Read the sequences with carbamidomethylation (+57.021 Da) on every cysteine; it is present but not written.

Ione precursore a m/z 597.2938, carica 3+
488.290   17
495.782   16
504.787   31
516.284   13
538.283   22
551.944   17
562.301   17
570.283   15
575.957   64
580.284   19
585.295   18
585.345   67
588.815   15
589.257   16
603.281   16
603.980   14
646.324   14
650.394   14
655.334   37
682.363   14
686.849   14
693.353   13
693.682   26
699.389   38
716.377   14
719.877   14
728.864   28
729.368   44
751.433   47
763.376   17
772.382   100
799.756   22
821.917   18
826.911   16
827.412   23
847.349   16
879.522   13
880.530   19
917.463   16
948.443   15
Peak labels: y8-H2O++ 495.782; y8++ 504.787; y9++ 562.301; prec-CH4SO+++ 575.957; y10-H2O++ 588.815; y11-H2O++ 646.324; y11++ 655.334; y12++ 728.864; y12++ M+1 729.368; y6 751.433; y13-H2O++ 763.376; y13++ 772.382; y14++ 821.917; b8-CH4SO 847.349; y7 879.522
Assignment: M(ox)VSFDADEKTYNLIK
Confidence: firm
Error: -0.5 ppm | Backbone bonds with an ion: 8 of 14 | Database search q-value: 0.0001 | Measured neutral mass: 1788.860 Da

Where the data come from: The sample was taken from Flavobacterium sp. F52. Experimental condition: strain: DSM2064 (UW101); material: whole cells; medium: minimal A medium with glucose. The peptides result from digestion with trypsin. Analysis was carried out on Orbitrap Fusion.